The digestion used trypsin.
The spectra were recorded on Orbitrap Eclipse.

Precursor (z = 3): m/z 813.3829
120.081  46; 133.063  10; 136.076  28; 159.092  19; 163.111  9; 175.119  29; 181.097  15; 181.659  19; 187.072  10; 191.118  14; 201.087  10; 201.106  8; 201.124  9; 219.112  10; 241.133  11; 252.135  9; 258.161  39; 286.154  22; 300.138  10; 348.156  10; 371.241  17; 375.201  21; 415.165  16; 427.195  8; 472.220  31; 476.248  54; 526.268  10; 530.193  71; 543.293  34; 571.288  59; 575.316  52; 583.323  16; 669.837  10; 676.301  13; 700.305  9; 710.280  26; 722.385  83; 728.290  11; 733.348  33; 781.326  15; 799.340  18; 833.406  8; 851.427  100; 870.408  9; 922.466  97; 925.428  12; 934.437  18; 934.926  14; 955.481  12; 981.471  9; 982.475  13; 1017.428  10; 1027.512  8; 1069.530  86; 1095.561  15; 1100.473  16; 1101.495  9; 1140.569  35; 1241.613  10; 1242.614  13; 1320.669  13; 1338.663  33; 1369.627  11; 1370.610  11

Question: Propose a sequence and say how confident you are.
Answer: WVEGVPMADDPTAFAEFVTAER
Chance of being right: 0.99

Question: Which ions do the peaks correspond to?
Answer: 120.081 [F immonium], 159.092 [W immonium], 175.119 [y1], 187.072 [internal EG], 191.118 [internal AF-CO], 201.087 [internal AE], 201.124 [internal VT], 219.112 [internal AF], 258.161 [a2], 286.154 [b2], 300.138 [internal PMA], 348.156 [internal FAE], 375.201 [y3], 415.165 [internal PMAD], 472.220 [b4], 476.248 [y4], 526.268 [y9-H2O++], 530.193 [internal PMADD], 543.293 [a5], 571.288 [b5], 575.316 [y5], 669.837 [y12++], 722.385 [y6], 833.406 [y7-H2O], 851.427 [y7], 870.408 [b8], 922.466 [y8], 925.428 [y17-H2O++], 934.437 [y17++], 1069.530 [y9], 1100.473 [b10], 1140.569 [y10], 1241.613 [y11], 1242.614 [y11 M+1], 1320.669 [y12-H2O], 1338.663 [y12], 1369.627 [b13]

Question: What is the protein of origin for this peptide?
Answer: Putative S-adenosyl-L-methionine-dependent methyltransferase Rv0146 (Rv0146, P9WFJ3), residues 288 to 309.

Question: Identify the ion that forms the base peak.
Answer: The m/z 851.427 peak is y7, meaning the last 7 residues (EFVTAER), charge 1+.